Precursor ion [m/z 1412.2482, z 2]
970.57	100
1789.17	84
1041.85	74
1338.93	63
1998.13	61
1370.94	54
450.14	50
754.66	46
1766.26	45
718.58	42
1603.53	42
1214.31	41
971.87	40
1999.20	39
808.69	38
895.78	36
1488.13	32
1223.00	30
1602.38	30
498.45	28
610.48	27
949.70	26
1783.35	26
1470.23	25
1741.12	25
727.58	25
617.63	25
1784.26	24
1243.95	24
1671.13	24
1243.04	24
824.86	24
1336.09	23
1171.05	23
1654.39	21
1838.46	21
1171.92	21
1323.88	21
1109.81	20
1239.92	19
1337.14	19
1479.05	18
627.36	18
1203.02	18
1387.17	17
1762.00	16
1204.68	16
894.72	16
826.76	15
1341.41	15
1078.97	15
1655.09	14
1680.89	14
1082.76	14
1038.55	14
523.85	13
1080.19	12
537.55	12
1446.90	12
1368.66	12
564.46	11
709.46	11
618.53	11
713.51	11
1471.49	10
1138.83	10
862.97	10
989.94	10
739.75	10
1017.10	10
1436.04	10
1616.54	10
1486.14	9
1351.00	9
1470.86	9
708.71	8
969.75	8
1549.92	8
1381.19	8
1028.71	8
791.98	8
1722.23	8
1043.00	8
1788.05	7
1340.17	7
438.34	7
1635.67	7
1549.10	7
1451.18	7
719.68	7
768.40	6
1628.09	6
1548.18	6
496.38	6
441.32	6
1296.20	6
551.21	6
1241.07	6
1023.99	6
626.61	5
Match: IPASELQSPIWNVFAEAPSAVLENLK, high
Modifications: none; Calculated monoisotopic mass: 2822.4854 Da; Explained intensity: 28%; Backbone bonds with an ion: 10 of 25; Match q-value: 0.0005; Protein's organism: Gallus gallus; Measured neutral mass: 2822.482 Da
Labelled peaks: b5 at 498.45 | b7 at 739.75 | b8-H2O at 808.69 | b8 at 826.76 | y16(2+) at 894.72 | a9 at 895.78 | y9 at 970.57 | y10-H2O at 1023.99 | y10 at 1041.85 | y10 13C at 1043.00 | y11 at 1171.05 | y11 13C at 1171.92 | b11-H2O at 1204.68 | b11 at 1223.00 | b13 at 1436.04 | y14 at 1488.13 | y16 at 1788.05 | y18 at 1998.13 | y18 13C at 1999.20

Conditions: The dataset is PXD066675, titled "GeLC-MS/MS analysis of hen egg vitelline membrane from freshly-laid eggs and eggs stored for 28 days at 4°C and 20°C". The biological source of the sample is Gallus gallus. The study asks how the proteome of the hen egg vitelline membrane changes during 28 days of egg storage at 4 °C and at 20 °C. Membranes from freshly laid eggs and from stored eggs were pooled (six pools of four eggs per condition) and analysed by label-free GeLC-MS/MS in technical triplicate. Sample details: strain: Lohmann Tradition laying hens; material: egg vitelline membrane; time: 28 days storage; treatment: storage at 4 °C. Proteins were digested with trypsin. For these measurements the instrument was LTQ Orbitrap Velos. Fragment tolerance: 0.5 m/z.